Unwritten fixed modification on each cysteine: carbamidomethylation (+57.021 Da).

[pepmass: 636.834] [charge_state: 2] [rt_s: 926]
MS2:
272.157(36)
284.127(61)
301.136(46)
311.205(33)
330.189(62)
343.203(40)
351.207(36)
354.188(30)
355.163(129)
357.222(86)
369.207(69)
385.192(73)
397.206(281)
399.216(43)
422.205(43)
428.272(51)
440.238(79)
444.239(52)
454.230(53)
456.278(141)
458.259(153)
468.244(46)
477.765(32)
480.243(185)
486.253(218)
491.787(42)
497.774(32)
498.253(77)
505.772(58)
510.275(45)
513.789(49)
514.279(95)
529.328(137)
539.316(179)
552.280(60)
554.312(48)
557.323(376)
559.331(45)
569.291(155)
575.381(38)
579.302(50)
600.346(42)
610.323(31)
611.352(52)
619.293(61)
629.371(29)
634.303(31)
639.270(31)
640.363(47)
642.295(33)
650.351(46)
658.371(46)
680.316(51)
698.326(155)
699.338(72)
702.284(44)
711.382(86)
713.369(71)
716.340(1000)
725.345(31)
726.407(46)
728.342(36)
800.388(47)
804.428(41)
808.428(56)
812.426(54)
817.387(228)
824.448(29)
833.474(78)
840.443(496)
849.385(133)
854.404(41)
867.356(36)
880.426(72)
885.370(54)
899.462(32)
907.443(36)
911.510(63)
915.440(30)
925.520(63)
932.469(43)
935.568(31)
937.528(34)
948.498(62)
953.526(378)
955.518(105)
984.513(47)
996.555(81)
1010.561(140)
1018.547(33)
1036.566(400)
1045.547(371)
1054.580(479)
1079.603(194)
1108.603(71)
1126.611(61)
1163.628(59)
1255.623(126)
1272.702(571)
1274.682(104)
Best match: VKDLTPGELTAE (prob. 0.99)
Intensity explained: 46%
Cleavages seen: 7 of 11
Neutral mass: 1271.653 Da
Peptide ends: one end was not made by the enzyme
Peak assignments:
343.203	b3
397.206	internal-PGEL
456.278	b4
458.259	internal-KDLT
498.253	internal-PGELT
529.328	a5
539.316	b5-H2O
554.312	b11-H2O^2
557.323	b5
569.291	internal-PGELTA
619.293	y6
698.326	y7-H2O
716.340	y7
817.387	y8
840.443	b8
953.526	b9
1036.566	b10-H2O
1054.580	b10
1108.603	b11-NH3

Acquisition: enzyme=trypsin. Instrument of acquisition: timsTOF Pro.